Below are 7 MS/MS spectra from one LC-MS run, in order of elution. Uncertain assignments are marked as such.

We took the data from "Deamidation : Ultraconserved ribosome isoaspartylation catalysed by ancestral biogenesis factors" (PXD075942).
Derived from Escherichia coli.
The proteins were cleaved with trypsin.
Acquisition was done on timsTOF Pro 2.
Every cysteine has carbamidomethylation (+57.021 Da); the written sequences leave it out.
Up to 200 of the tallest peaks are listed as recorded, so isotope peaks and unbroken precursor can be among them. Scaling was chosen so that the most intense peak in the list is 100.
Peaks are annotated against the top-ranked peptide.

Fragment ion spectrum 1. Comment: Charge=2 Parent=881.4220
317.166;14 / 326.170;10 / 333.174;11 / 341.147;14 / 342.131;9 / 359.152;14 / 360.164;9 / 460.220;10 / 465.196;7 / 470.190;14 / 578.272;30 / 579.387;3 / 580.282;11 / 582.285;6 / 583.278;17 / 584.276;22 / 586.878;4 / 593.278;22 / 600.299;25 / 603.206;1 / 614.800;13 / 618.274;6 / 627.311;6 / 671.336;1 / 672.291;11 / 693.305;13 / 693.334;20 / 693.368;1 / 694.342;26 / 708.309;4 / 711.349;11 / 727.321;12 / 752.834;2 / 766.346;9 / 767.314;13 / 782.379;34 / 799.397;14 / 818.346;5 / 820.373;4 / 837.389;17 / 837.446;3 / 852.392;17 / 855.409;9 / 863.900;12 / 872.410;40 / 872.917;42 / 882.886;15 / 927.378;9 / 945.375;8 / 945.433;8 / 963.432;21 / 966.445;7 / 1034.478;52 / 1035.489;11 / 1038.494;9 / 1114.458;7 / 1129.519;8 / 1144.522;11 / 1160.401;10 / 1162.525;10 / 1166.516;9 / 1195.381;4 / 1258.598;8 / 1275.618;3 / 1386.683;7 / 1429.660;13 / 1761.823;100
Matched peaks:
333.174	y3
341.147	b3-H2O
342.131	b3-NH3
359.152	b3
470.190	b4-NH3
578.272	y6
582.285	b5-H2O
583.278	b5-NH3
600.299	b5
693.334	y13-H2O(2+)
782.379	b7-NH3
799.397	b7
818.346	y8-NH3
872.410	p-H2O(2+)
872.917	p-H2O(2+) M+1
945.433	y9-H2O
963.432	y9
1034.478	y10
1035.489	y10 M+1
1038.494	b9-NH3
1144.522	y11-H2O
1162.525	y11
1258.598	y12-NH3
1275.618	y12
1429.660	b13
1761.823	p
Best candidate: QTEQLQAQQESSADKA - 0.90
Cleavages seen: 7 of 15
Neutral mass: 1760.829 Da

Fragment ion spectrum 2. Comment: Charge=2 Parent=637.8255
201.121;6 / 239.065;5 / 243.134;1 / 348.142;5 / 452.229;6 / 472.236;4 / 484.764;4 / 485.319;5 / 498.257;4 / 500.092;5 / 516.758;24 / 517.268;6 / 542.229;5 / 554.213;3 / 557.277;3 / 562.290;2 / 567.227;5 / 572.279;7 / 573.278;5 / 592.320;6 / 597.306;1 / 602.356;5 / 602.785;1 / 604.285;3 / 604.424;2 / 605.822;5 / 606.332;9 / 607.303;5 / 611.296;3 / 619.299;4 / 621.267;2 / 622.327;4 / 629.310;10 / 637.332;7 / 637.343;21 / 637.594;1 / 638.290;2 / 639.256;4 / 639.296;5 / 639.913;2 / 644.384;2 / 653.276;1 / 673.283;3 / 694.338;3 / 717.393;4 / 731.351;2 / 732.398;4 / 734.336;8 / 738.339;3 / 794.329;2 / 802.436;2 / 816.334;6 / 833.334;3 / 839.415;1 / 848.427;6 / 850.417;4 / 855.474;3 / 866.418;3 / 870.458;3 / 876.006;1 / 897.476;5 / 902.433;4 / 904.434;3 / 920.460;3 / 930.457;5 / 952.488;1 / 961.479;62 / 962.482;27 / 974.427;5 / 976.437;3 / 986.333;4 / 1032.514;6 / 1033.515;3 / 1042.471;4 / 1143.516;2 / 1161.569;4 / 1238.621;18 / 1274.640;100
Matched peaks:
243.134	b2
472.236	y8-H2O(2+)
484.764	y9-CH4SO(2+)
516.758	y9(2+)
572.279	y10-H2O(2+)
602.356	y5
605.822	p-CH4SO(2+)
629.310	p-NH3(2+)
673.283	b6
717.393	y6
897.476	y8-CH4SO
961.479	y8
962.482	y8 M+1
1032.514	y9
1033.515	y9 M+1
1161.569	y10
1274.640	p
Best candidate: IEAPM[Oxidation]DEGLKR - 0.95
Cleavages seen: 5 of 10
Neutral mass: 1273.636 Da

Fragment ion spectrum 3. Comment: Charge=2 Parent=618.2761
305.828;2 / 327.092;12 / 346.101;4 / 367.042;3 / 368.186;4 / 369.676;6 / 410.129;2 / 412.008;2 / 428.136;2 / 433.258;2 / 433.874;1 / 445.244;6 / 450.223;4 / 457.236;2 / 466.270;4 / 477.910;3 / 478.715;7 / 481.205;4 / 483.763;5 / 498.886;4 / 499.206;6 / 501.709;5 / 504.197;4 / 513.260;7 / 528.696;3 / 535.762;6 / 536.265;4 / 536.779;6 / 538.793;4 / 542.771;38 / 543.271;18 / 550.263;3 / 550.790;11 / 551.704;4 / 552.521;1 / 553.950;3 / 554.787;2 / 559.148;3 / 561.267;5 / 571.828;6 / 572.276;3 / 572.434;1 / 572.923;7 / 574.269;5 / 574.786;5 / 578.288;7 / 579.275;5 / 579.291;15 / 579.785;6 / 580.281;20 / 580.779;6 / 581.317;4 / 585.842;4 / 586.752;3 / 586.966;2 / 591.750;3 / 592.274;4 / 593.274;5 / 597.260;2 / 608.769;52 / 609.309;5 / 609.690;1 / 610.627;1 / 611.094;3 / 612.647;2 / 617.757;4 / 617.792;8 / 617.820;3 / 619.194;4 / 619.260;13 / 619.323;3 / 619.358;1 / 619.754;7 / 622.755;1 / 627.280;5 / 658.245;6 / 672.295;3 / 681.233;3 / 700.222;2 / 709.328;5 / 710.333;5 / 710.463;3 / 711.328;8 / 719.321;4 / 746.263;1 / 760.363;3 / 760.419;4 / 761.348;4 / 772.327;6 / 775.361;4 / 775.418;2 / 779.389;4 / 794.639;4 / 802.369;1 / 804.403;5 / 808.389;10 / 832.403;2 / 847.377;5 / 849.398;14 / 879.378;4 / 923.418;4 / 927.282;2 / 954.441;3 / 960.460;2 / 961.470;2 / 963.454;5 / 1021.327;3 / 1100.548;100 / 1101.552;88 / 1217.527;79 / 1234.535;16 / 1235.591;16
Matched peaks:
410.129	b5-H2O
428.136	b5
561.267	y5-NH3
578.288	y5
658.245	b7
709.328	y6
808.389	y7
923.418	y8
Best candidate: [Gln->pyro-Glu]-QGGSDVMSNTTR - 0.90
Cleavages seen: 4 of 11
Neutral mass: 1234.538 Da

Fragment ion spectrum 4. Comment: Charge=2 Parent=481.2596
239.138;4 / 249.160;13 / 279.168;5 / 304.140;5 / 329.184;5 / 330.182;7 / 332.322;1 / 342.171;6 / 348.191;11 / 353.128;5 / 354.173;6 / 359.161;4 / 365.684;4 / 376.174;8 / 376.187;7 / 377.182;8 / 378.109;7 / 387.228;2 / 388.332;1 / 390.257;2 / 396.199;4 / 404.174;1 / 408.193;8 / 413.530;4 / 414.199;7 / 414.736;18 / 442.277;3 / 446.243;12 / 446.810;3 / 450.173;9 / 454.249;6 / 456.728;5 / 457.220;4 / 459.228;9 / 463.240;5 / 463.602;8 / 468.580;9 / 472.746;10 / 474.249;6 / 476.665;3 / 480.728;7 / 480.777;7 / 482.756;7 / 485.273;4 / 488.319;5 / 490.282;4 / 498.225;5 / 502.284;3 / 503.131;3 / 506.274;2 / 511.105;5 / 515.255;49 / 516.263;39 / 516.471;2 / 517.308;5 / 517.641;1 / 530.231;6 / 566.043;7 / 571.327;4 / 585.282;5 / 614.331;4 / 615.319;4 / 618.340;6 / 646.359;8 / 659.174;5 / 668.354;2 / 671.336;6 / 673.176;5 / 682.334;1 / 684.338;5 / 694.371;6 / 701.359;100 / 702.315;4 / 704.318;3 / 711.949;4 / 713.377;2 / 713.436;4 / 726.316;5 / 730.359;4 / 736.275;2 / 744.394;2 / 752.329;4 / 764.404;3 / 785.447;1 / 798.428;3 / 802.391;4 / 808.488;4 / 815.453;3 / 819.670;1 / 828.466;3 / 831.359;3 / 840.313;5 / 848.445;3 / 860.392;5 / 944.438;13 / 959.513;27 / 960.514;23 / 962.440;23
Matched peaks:
330.182	b3-H2O
342.171	y6-H2O(2+)
348.191	b3
472.746	p-NH3(2+)
498.225	y4-NH3
515.255	y4
614.331	y5
684.338	y6-NH3
701.359	y6
Best candidate: FISVPENR - 0.80
Neutral mass: 960.505 Da

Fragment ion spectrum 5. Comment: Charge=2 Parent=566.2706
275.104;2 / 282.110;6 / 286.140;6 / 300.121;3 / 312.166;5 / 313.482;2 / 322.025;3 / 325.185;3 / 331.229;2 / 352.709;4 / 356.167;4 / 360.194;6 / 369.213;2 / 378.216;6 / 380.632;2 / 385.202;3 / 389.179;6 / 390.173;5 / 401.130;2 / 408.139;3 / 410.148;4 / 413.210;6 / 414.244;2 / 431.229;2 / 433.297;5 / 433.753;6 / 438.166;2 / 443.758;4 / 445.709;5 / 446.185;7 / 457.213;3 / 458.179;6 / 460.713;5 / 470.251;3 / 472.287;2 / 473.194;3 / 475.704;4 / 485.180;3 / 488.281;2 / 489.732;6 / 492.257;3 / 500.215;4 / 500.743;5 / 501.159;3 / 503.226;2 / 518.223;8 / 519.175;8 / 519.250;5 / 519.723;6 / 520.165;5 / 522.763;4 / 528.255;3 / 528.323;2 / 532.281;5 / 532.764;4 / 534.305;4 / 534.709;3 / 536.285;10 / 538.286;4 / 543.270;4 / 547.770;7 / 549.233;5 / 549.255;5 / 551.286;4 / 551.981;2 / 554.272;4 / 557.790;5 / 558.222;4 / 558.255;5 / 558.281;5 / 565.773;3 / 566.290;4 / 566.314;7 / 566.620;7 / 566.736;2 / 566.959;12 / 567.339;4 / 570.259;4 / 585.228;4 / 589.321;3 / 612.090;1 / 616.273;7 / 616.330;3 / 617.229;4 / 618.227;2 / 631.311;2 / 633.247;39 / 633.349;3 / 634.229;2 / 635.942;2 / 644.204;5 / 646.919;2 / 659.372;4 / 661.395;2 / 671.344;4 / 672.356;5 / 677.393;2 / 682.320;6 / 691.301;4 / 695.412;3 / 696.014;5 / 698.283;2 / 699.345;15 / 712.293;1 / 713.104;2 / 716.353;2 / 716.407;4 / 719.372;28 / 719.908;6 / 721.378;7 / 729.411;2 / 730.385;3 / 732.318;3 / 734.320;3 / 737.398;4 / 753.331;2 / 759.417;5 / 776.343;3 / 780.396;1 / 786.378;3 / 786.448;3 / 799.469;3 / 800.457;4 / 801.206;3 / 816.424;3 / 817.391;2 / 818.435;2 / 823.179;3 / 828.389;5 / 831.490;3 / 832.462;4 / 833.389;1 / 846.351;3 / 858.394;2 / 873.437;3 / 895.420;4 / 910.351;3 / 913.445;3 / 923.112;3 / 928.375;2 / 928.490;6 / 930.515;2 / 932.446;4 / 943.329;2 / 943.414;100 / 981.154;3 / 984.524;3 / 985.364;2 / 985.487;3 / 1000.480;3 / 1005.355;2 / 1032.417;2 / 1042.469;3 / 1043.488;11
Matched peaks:
286.140	y3-H2O
325.185	internal VPQ
389.179	internal PQY
408.139	internal YED
518.223	internal PQYE
519.250	b5-NH3
536.285	b5
633.247	internal PQYED
682.320	b6-NH3
699.345	b6
732.318	internal PQYEDV
828.389	b7
943.414	b8
1042.469	b9
Best candidate: NPVPQYEDVA - 0.90
Cleavages seen: 5 of 9
Neutral mass: 1130.527 Da

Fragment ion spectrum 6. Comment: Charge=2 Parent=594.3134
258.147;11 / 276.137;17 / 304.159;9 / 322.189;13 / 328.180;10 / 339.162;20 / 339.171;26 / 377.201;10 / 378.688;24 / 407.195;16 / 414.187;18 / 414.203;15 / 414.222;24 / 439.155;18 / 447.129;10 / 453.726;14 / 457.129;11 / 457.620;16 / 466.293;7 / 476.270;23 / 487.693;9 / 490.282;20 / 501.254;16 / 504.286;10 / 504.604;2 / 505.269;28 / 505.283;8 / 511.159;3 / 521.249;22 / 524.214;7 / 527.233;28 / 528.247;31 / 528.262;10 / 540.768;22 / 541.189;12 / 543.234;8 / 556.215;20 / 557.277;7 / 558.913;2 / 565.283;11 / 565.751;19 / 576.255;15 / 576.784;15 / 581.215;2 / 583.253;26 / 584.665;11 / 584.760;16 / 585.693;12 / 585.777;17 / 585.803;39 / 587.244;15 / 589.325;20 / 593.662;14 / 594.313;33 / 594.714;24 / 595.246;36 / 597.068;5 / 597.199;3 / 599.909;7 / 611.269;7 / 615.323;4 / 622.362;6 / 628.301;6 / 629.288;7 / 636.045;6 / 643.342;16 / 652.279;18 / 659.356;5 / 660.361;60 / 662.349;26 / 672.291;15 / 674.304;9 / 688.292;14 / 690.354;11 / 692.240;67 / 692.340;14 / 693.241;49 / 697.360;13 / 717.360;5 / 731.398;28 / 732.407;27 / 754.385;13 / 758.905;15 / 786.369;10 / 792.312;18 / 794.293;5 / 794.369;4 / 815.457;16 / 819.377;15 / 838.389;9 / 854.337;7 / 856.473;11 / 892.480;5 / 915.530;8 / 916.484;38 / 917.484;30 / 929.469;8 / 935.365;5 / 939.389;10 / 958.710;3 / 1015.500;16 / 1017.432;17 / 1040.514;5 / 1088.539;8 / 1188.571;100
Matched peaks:
304.159	y2
528.247	b5
643.342	y6-NH3
660.361	y6
731.398	y7
732.407	y7 M+1
1088.539	y10
Best candidate: VGNWAGVTVER - 0.90
Cleavages seen: 4 of 10
Neutral mass: 1186.612 Da

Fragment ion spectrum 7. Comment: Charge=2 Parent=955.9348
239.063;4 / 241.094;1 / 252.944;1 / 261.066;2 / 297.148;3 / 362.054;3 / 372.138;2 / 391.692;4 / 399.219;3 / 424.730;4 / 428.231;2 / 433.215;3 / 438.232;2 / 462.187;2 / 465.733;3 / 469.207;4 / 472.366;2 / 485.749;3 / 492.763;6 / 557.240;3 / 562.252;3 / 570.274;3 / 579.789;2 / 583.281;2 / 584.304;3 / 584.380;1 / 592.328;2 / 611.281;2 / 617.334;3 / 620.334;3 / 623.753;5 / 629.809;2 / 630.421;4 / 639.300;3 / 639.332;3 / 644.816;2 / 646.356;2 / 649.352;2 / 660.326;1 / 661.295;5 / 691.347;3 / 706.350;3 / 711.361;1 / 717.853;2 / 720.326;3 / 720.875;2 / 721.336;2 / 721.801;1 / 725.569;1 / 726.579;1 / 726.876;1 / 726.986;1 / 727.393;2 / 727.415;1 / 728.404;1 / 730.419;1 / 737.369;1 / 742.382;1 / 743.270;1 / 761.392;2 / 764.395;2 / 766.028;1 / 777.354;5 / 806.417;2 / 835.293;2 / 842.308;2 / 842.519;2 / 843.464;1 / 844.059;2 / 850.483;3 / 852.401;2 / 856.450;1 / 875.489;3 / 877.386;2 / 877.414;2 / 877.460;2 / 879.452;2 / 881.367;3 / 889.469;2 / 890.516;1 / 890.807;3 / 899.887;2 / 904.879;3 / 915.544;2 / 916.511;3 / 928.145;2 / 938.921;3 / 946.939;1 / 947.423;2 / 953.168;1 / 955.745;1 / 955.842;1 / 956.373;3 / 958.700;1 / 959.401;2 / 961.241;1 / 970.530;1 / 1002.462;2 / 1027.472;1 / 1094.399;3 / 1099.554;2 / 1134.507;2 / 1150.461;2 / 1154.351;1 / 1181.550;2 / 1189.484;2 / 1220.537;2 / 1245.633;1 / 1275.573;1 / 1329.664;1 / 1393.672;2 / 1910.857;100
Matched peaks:
399.219	b4
433.215	y4
617.334	y6
761.392	y8
777.354	b7
946.939	p-H2O(2+)
947.423	p-NH3(2+)
1134.507	y11
1150.461	b10
1189.484	b11-H2O
1910.857	p
Best candidate: LPSTCFAEEDGSIANSGR - 0.90
Cleavages seen: 5 of 17
Neutral mass: 1909.855 Da